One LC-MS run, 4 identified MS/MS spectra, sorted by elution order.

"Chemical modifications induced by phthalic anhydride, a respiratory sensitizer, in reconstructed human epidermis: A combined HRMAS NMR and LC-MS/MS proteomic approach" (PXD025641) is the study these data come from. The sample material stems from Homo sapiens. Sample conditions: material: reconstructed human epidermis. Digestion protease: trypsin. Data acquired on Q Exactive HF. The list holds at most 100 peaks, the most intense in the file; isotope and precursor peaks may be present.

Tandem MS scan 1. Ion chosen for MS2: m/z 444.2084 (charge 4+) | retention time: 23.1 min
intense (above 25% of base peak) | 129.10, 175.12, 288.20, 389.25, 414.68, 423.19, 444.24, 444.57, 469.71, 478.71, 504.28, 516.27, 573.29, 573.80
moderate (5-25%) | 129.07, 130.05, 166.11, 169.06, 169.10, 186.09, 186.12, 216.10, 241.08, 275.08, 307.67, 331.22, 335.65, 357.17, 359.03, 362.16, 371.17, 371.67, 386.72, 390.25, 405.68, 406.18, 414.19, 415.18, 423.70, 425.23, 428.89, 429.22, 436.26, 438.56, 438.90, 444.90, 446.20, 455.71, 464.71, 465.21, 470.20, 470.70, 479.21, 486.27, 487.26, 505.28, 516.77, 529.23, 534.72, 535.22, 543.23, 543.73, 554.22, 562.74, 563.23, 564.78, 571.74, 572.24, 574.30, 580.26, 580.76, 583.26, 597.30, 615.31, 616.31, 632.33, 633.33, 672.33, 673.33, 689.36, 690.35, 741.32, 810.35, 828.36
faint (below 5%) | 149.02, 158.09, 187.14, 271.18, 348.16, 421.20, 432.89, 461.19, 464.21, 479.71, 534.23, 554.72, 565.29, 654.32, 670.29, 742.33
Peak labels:
175.12	y1
288.20	y2
389.25	y3
504.28	y4
632.33	y5
689.36	y6
446.20	b4
583.26	b5
670.29	b6
335.65	b6++
741.32	b7
371.17	b7++
828.36	b8
414.68	b8++
478.71	b9++
543.23	b10++
571.74	b11++
158.09	y1-NH3
271.18	y2-NH3
186.12	y3-H2O++
486.27	y4-H2O
615.31	y5-NH3
307.67	y5-H2O++
672.33	y6-NH3
362.16	b7-H2O++
810.35	b8-H2O
405.68	b8-H2O++
469.71	b9-H2O++
534.23	b10-H2O++
534.72	b10-NH3++
562.74	b11-H2O++
563.23	b11-NH3++
186.09	internal GQ
216.10	internal SQ
371.67	b7++ isotope
390.25	y3 isotope
406.18	b8-H2O++ isotope
415.18	b8++ isotope
470.20	b9-H2O++ isotope
470.70	b9-H2O++ 2nd isotope
479.21	b9++ isotope
479.71	b9++ 2nd isotope
505.28	y4 isotope
535.22	b10-NH3++ isotope
543.73	b10++ isotope
572.24	b11++ isotope
616.31	y5-NH3 isotope
633.33	y5 isotope
673.33	y6-NH3 isotope
742.33	b7 isotope
Suggested sequence: DSSRHSASQEGQDTIR - firm, 99%
Modifications: none
Error: +0.4 ppm
Share of listed intensity explained: 52%
Protein match: Filaggrin (FLG, P20930)

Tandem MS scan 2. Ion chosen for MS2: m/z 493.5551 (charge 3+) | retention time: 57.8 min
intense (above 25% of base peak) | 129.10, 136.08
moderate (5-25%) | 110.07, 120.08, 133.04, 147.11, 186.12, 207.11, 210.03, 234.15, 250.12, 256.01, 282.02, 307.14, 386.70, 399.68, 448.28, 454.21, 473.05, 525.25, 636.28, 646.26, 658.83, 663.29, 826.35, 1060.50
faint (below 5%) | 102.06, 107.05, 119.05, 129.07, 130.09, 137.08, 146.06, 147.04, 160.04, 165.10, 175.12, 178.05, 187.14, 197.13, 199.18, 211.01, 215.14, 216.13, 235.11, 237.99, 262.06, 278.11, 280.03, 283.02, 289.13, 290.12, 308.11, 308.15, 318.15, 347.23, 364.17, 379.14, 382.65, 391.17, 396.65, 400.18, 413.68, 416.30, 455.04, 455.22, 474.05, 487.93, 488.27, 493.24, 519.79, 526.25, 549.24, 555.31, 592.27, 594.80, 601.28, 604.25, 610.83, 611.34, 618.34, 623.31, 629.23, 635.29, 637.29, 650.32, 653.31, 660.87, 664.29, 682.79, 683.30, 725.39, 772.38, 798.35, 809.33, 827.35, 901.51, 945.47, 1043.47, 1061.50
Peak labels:
147.11	y1
307.14	y2
454.21	y3
525.25	y4
653.31	y5
601.28	y9++
278.11	b2
549.24	b4
663.29	b5
826.35	b6
413.68	b6++
129.10	y1-H2O
130.09	y1-NH3
289.13	y2-H2O
290.12	y2-NH3
636.28	y5-NH3
592.27	y9-H2O++
646.26	b5-NH3
809.33	b6-NH3
250.12	a2
635.29	a5
798.35	a6
308.11	internal FC(cam)
379.14	internal AFC(cam)
120.08	immonium F
133.04	immonium C(cam)
136.08	immonium Y
137.08	immonium Y isotope
308.15	y2 isotope
455.22	y3 isotope
526.25	y4 isotope
637.29	y5-NH3 isotope
664.29	b5 isotope
827.35	b6 isotope
Suggested sequence: NYRDNYQAFC(cam)K - firm, 99%
Modifications: carbamidomethylation on C10
Error: +1.8 ppm
Share of listed intensity explained: 55%
Protein match: Desmoplakin (DSP, P15924)
Residues: 890-900
Looks chimeric with: YAGKDGYNYTLSK, 3+, precursor 493.91. Ions: y2 234.15, b2 235.11, y3 347.23, y4 448.28, y5 611.34, y6 725.39, y8 945.47, y9 1060.50

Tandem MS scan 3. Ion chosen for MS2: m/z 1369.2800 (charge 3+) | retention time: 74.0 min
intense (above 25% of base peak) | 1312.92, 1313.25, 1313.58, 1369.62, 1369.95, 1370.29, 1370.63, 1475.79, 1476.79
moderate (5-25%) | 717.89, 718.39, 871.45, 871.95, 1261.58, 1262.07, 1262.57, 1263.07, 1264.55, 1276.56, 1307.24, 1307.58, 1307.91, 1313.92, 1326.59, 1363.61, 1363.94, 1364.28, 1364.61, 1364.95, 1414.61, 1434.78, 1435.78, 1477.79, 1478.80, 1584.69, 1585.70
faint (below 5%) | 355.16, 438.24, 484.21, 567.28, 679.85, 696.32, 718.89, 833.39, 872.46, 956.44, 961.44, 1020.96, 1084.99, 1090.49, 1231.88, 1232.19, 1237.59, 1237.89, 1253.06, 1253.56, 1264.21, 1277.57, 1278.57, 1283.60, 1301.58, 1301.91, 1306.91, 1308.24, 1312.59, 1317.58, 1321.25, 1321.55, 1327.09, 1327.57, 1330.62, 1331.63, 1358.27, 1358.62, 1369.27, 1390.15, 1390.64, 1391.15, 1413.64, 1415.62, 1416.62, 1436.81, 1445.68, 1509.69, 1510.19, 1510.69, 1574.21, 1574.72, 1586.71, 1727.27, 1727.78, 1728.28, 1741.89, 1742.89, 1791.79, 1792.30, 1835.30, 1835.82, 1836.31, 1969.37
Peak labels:
438.24	y3
567.28	y4
696.32	y5
833.39	y6
961.44	y7
1090.49	y8
1276.56	y9
1413.64	y10
1261.58	y19++
1390.15	y21++
1312.59	y30+++
1327.57	b11
1584.69	b13
1253.06	y19-NH3++
1317.58	y20-NH3++
1445.68	y22-NH3++
1791.79	b15-H2O
1363.61	parent-NH3+++
355.16	internal PEQ
484.21	internal PEQE
1253.56	y19-NH3++ isotope
1262.07	y19++ isotope
1262.57	y19++ 2nd isotope
1263.07	y19++ 3rd isotope
1277.57	y9 isotope
1278.57	y9 2nd isotope
1363.94	parent-NH3+++ isotope
1364.28	parent-NH3+++ 2nd isotope
1364.61	parent-NH3+++ 3rd isotope
1585.70	b13 isotope
1586.71	b13 2nd isotope
Suggested sequence: GLPEQEC(cam)EQQQKEPQEQELQQQHWEQHEEYQK - firm, 99%
Modifications: carbamidomethylation on C7
Error: +0.9 ppm
Share of listed intensity explained: 19%
Protein match: Involucrin (IVL, P07476)
Residues: 69-100

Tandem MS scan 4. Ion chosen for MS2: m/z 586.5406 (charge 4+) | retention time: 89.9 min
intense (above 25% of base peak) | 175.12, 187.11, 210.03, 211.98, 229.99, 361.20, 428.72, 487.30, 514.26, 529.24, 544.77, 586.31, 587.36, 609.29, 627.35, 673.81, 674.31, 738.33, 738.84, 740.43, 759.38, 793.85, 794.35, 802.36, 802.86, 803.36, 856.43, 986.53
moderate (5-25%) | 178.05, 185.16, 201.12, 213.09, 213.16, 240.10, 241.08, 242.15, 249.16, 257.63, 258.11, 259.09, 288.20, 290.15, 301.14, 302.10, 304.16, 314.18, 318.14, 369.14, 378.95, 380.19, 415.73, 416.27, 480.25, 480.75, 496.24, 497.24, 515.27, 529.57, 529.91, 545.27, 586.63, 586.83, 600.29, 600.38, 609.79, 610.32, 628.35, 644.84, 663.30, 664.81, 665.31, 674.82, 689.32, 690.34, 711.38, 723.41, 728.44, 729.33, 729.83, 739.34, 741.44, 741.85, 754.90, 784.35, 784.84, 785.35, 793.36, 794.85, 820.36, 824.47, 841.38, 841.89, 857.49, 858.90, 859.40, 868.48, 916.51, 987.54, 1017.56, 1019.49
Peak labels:
175.12	y1
304.16	y2
415.73	y6++
480.25	y7++
544.77	y8++
609.29	y9++
673.81	y10++
738.33	y11++
802.36	y12++
858.90	y13++
514.26	b4
257.63	b4++
627.35	b5
314.18	b5++
740.43	b6
868.48	b7
600.29	y9-H2O++
664.81	y10-H2O++
729.33	y11-H2O++
793.36	y12-H2O++
793.85	y12-NH3++
497.24	b4-NH3
610.32	b5-NH3
723.41	b6-NH3
240.10	internal EQ-H2O
241.08	internal EE-H2O
242.15	internal QL
258.11	internal EQ
259.09	internal EE
480.75	y7++ isotope
515.27	b4 isotope
545.27	y8++ isotope
609.79	y9++ isotope
628.35	b5 isotope
665.31	y10-H2O++ isotope
674.31	y10++ isotope
674.82	y10++ 2nd isotope
729.83	y11-H2O++ isotope
738.84	y11++ isotope
739.34	y11++ 2nd isotope
741.44	b6 isotope
794.35	y12-NH3++ isotope
794.85	y12-NH3++ 2nd isotope
802.86	y12++ isotope
803.36	y12++ 2nd isotope
859.40	y13++ isotope
Suggested sequence: KEQQLLQEEEEELQREER - firm, 99%
Modifications: none
Error: -0.7 ppm
Share of listed intensity explained: 56%
Protein match: Trichohyalin (TCHH, Q07283)
Residues: 901-918